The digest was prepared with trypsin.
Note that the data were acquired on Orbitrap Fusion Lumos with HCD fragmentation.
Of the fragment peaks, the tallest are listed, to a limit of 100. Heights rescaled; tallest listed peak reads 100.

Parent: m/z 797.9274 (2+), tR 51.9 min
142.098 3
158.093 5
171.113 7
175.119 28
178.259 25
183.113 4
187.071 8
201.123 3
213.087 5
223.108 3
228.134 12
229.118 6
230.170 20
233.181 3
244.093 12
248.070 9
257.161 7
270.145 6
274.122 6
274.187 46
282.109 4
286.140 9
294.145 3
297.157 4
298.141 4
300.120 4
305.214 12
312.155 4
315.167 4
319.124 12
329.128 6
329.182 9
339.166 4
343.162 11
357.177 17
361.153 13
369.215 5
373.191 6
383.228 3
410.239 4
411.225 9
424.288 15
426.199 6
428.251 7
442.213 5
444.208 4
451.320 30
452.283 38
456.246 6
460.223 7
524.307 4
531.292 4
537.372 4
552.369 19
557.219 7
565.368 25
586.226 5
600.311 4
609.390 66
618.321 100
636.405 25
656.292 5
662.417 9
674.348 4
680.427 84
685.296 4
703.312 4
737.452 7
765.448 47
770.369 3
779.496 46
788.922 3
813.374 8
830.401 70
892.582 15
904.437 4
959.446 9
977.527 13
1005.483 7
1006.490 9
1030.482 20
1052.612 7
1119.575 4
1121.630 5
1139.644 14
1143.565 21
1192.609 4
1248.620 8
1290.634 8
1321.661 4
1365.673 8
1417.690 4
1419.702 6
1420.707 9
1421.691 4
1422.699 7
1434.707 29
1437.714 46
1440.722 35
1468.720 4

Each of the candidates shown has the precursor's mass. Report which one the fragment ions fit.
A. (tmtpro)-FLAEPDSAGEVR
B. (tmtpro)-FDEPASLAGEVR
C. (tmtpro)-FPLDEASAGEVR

Answer: A
Counting the matched b and y ions gives 15 for A, 8 for B and 11 for C.

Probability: 99%
Labelled peaks:
- y1-17, 158.09
- y1, 175.12
- y2-17, 257.16
- y2, 274.19
- int(PDS-18), 282.11
- int(GEV), 286.14
- int(AEP), 298.14
- int(PDS), 300.12
- cleaved tag, 305.21
- int(AGEV), 357.18
- int(LAEP), 411.23
- a1, 424.29
- b1, 452.28
- y5, 531.29
- a2, 537.37
- int(PDSAGE), 557.22
- b2, 565.37
- y6-18, 600.31
- y6, 618.32
- b3, 636.41
- a4, 737.45
- b4, 765.45
- parent-18(2+), 788.92
- y8-17, 813.37
- y8, 830.40
- y9, 959.45
- b6, 977.53
- y10, 1030.48
- y11, 1143.57
- b9, 1192.61
- b10, 1321.66